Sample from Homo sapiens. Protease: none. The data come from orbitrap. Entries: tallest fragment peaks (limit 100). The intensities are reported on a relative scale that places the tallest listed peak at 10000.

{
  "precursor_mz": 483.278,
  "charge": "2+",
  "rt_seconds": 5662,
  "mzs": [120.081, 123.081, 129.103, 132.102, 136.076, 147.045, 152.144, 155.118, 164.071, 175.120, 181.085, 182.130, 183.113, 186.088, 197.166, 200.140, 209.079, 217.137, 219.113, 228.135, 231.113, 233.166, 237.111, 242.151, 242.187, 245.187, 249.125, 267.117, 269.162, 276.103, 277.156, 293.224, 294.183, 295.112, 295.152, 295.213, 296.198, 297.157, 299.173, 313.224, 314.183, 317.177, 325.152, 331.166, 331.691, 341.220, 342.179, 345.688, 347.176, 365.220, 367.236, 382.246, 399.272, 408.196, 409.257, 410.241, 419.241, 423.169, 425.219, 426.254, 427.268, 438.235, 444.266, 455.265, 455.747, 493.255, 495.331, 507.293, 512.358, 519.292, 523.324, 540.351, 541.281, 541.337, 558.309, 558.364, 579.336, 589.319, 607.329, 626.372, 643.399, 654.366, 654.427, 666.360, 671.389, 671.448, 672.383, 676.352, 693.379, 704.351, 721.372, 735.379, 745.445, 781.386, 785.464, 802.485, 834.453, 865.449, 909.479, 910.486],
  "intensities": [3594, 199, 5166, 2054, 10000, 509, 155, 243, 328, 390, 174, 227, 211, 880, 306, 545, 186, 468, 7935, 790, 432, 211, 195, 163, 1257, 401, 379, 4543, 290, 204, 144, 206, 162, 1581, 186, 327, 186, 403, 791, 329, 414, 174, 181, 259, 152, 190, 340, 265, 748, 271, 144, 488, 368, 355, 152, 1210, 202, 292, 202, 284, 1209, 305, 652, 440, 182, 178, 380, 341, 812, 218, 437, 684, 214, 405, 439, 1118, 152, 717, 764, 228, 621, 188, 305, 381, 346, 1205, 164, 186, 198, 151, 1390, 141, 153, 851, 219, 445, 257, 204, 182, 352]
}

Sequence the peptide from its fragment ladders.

The precursor ion (m/z 483.278, charge 2+) has a neutral mass of 964.541 Da.

y series from the C-terminal end, starting value H2O + H+ (19.018):
y1 132.102: +113.084 = L/I
y2 245.187: +113.085 = L/I
y ion 558.364: +313.177 = residues not identified by this step
y ion 671.448: +113.084 = L/I
y ion 802.485: +131.037 = M
Last y ion to MH+: 163.06 = Y

Starting from a proton (1.007), the b series reads from the N-terminus:
b2 295.112: +294.105 = a gap (could be F + M(+15.99), or M + Y, in either order)
b3 408.196: +113.084 = L/I
b5 607.329: +199.133 = a gap (could be A + K, in either order)
b6 721.372: +114.043 = N
b7 834.453: +113.081 = L/I
Mass difference, last b ion to MH+ minus H2O: 113.09 = L/I

Partial sequence: YML<199.133>NLL. L stands for leucine or isoleucine, which have the same mass.

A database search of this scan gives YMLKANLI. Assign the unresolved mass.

- KA: calculated 199.132, observed 199.133
Its calculated mass is 964.542 Da, and the precursor gives 964.541.

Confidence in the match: 0.99
What each peak is:
y(1): 132.102
y(2): 245.187
y(5): 558.364
y(6): 671.448
y(7): 802.485
b(2): 295.112
b(3): 408.196
b(5): 607.329
b(6): 721.372
b(7): 834.453
y(3)-H2O: 341.220
y(5)-NH3: 541.337
y(7)-NH3: 785.464
b(5)-H2O: 589.319
b(6)-NH3: 704.351
a(2): 267.117
a(5): 579.336
a(6): 693.379
int ANL: 299.173
int LKA: 313.224
int KAN: 314.183
int LKAN: 427.268
int MLKA: 444.266
imm(Y): 136.076